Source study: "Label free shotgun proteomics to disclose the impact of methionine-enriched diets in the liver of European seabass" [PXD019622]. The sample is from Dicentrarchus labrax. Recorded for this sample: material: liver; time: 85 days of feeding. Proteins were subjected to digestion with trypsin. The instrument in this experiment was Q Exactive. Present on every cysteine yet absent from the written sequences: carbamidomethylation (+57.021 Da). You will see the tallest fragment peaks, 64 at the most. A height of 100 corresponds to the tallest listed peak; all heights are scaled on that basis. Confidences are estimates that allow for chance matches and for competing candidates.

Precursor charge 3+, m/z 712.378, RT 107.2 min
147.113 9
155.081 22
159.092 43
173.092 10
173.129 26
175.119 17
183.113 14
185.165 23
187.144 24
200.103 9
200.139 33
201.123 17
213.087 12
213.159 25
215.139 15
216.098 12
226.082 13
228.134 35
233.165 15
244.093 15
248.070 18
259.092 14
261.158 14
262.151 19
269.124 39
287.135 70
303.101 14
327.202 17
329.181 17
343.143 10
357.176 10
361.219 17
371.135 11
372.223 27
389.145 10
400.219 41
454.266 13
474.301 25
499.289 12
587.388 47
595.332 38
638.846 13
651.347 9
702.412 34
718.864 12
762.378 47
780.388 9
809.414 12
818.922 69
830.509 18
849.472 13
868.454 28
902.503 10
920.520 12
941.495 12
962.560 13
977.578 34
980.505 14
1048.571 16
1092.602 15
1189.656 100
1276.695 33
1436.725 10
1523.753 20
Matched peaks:
y1 +R 175.119
y2 +S 262.151
y3 +V 361.219
y4 +I 474.301
y5 +I 587.388
y6 +D 702.412
y7 +K 830.509
y8 +F 977.578
y9 +D 1092.602
y10 +P 1189.656
y10(2+) 595.332
y11 +S 1276.695
y11(2+) 638.846
y12 +C 1436.725
y12(2+) 718.864
y13 +S 1523.753
y13(2+) 762.378
y14(2+) +L 818.922
y15(2+) +V 868.454
b2 +AT 173.092
b3 +N 287.135
b4 +L 400.219
b5 +V 499.289
b2-H2O 155.081
b3-H2O 269.124
a4 372.223
internal LS-CO 173.129
internal LS-H2O 183.113
internal LV-CO 185.165
internal NL-CO 200.139
internal LS 201.123
internal PD 213.087
internal LV 213.159
internal TN 216.098
internal NL 228.134
internal SC 248.070
internal NLV 327.202
internal TNL 329.181
First choice: ATNLVLSCSPDFKDIIVSR
Estimated probability: 99%
Mods: only the fixed ones
Elemental formula: C93H155N25O30S
Intensity explained: 75%
Bond coverage: 17 of 18
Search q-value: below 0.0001
Source protein: Soluble calcium-activated nucleotidase 1 (cant1a, A0A8C4HDH8)
Precursor neutral mass: 2134.112 Da
Residues the ladder does not order: A1-T2